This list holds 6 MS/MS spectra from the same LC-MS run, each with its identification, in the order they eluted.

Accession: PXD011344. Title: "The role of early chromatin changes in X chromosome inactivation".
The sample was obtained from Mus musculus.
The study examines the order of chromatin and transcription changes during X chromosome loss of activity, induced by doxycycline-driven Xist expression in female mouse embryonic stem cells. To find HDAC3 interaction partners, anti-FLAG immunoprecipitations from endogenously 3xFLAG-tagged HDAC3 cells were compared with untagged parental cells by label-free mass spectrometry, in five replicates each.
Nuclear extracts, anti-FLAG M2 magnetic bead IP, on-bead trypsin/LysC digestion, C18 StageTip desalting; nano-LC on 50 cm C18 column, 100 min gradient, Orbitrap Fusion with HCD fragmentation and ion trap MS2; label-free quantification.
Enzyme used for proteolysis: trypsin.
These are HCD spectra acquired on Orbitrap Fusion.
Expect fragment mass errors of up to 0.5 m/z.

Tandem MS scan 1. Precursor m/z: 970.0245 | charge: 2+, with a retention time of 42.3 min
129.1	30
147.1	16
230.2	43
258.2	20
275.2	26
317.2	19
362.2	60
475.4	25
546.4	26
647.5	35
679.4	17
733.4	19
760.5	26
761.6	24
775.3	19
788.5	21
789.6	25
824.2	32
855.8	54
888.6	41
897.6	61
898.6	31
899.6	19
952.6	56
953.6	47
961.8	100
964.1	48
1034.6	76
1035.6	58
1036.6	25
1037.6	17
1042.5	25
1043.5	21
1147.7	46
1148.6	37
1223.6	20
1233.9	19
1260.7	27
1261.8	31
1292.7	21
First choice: TQSTNFLIHHLTALSQK
Confidence: 0.99
Elemental formula: C86H139N25O26
Backbone bonds with an ion: 13 of 16
Peak assignments:
y(1) +K: 147.1
y(2) +Q: 275.2
y(3) +S: 362.2
y(4) +L: 475.4
y(5) +A: 546.4
y(6) +T: 647.5
y(7) +L: 760.5
y(8) +H: 897.6
y(9) +H: 1034.6
y(10) +I: 1147.7
y(11) +L: 1260.7
y(15)(2+): 855.8
b(2) +TQ: 230.2
b(3) +S: 317.2
b(6) +TNF: 679.4
b(9) +LIH: 1042.5
b(11) +HL: 1292.7
b(14)(2+) +TAL: 789.6
y(1)-H2O: 129.1
y(2)-NH3: 258.2
b(7)-NH3: 775.3
y(8) isotope: 898.6
y(9) isotope: 1035.6
y(10) isotope: 1148.6

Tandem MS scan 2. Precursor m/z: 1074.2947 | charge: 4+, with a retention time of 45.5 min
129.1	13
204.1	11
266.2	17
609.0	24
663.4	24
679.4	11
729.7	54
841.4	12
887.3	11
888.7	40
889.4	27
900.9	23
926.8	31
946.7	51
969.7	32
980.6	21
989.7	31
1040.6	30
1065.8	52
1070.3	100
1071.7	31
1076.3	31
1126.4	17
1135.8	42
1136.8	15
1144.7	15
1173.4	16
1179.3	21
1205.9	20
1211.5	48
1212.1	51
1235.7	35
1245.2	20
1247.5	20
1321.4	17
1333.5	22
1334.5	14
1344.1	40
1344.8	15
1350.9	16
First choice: HQGLQVPHAQSWGNLFHSPSHPSAVHPGSPPSSNLHVPLR
Confidence: 0.90
Elemental formula: C192H285N61O53
Backbone bonds with an ion: 10 of 39
Peak assignments:
y(11)(2+): 609.0
y(14)(2+) +PGS: 729.7
y(18)(2+): 926.8
y(22)(2+): 1135.8
y(23)(2+) +S: 1179.3
y(24)(2+) +H: 1247.5
y(25)(2+) +F: 1321.4
y(34)(3+): 1211.5
y(38)(3+): 1344.1
b(2) +HQ: 266.2
b(6): 663.4
b(17)(2+): 969.7
b(25)(2+): 1350.9
b(26)(3+) +H: 946.7
b(16)(2+) or b(25)(3+): 900.9

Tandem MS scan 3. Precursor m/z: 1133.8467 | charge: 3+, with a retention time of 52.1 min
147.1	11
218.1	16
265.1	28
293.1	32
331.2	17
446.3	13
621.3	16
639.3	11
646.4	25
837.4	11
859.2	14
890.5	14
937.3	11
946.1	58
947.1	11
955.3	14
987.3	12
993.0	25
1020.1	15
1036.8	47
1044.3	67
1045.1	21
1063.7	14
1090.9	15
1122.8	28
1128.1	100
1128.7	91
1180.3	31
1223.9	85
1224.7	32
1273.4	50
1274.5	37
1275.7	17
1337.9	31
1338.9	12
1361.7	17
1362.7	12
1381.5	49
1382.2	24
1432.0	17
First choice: EYMNTSEVSSGKPVSSHCDSPSSIEDSLDLAK
Confidence: 0.99
Elemental formula: C140H223N37O57S2
Backbone bonds with an ion: 20 of 31
Peak assignments:
y(1) +K: 147.1
y(2) +A: 218.1
y(3) +L: 331.2
y(4) +D: 446.3
y(6) +SL: 646.4
y(8) +ED: 890.5
y(13): 1361.7
y(16)(2+) +HCD: 859.2
y(18)(2+) +SS: 946.1
y(20)(2+) +PV: 1044.3
y(23)(2+) +SGK: 1180.3
y(24)(2+) +S: 1223.9
y(25)(2+) +V: 1273.4
y(26)(2+) +E: 1337.9
y(27)(2+) +S: 1381.5
y(28)(2+) +T: 1432.0
y(29)(3+) +N: 993.0
y(30)(3+) +M: 1036.8
y(31)(3+) +Y: 1090.9
b(2) +EY: 293.1
b(5) +MNT: 639.3
b(19)(2+): 1020.1
b(20)(2+) +S: 1063.7
b(5)-H2O: 621.3
b(8)-NH3: 937.3
a(2): 265.1
b(24)(3+) or b(7)-H2O: 837.4
parent-H2O(3+): 1128.1
y(13) isotope: 1362.7

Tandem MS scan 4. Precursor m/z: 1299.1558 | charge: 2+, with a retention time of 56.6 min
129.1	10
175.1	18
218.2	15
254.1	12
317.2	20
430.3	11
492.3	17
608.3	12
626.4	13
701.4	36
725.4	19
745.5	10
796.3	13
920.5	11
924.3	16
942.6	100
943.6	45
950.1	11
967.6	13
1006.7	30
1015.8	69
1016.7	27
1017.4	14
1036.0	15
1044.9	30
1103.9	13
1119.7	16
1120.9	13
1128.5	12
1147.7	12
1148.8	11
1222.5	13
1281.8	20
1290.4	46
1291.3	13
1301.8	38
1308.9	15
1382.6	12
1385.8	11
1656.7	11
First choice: [-17.0265]-QPLTSPGSVSSSRDSSVPGSPSSIVAK
Confidence: 0.90
Elemental formula: C109H181N31O42
Backbone bonds with an ion: 10 of 26
Peak assignments:
y(2) +AK: 218.2
y(3) +V: 317.2
y(4) +I: 430.3
y(7) +PSS: 701.4
y(10) +PGS: 942.6
y(12) +SV: 1128.5
y(13)(2+) +S: 608.3
y(19)(2+): 924.3
y(20)(2+) +S: 967.6
y(22)(2+) +PG: 1044.9
b(14): 1382.6
y(1)-H2O: 129.1
b(5)-H2O: 492.3
b(10)-NH3: 920.5
parent-H2O(2+): 1290.4
y(10) isotope: 943.6

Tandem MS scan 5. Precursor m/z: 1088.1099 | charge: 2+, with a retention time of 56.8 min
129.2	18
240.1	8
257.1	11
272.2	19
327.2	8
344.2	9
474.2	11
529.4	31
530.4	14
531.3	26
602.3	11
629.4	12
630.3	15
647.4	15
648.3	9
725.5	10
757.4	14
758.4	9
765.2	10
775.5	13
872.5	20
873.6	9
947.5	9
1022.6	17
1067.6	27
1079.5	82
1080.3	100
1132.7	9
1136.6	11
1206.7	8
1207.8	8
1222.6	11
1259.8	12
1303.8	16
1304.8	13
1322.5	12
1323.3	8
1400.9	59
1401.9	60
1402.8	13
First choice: QQSFGVKPPPSPLSPVPSVVK
Confidence: 0.90
Elemental formula: C101H163N25O28
Backbone bonds with an ion: 9 of 20
Peak assignments:
y(5): 529.4
y(7) +PV: 725.5
y(10) +PLS: 1022.6
y(12) +PS: 1206.7
y(13) +P: 1303.8
y(14) +P: 1400.9
y(15)(2+) +K: 765.2
b(2) +QQ: 257.1
b(3) +S: 344.2
b(6) +FGV: 647.4
b(7) +K: 775.5
b(8) +P: 872.5
y(1)-H2O: 129.2
b(2)-NH3: 240.1
b(3)-NH3: 327.2
b(4)-NH3: 474.2
b(5)-NH3: 531.3
b(6)-H2O: 629.4
b(6)-NH3: 630.3
b(7)-H2O: 757.4
b(11)-NH3: 1136.6
parent-H2O(2+): 1079.5
b(8) isotope: 873.6
y(13) isotope: 1304.8
y(14) isotope: 1401.9

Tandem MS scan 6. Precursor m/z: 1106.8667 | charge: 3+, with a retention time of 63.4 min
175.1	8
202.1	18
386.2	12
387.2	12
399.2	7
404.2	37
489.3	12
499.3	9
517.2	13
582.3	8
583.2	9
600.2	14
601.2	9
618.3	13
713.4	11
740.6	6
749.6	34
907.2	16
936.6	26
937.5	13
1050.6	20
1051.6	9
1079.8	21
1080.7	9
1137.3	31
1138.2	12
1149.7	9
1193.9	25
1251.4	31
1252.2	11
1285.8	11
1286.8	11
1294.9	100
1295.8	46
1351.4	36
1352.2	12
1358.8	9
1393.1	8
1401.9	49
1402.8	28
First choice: SNSDITISDIDTEDVLDQHAVNPNTGAALHR
Confidence: 0.90
Elemental formula: C137H220N42O54
Backbone bonds with an ion: 14 of 30
Peak assignments:
y(1) +R: 175.1
y(9): 936.6
y(10) +N: 1050.6
y(11) +V: 1149.7
y(17)(2+): 907.2
y(20)(2+) +TED: 1079.8
y(21)(2+) +D: 1137.3
y(22)(2+) +I: 1193.9
y(23)(2+) +D: 1251.4
y(24)(2+) +S: 1294.9
y(25)(2+) +I: 1351.4
y(26)(2+) +T: 1401.9
b(2) +SN: 202.1
b(4) +SD: 404.2
b(5) +I: 517.2
b(6) +T: 618.3
y(24)-H2O(2+): 1285.8
b(4)-H2O: 386.2
b(5)-H2O: 499.3
b(6)-H2O: 600.2
b(7)-H2O: 713.4
a(5): 489.3
y(9) isotope: 937.5
y(10) isotope: 1051.6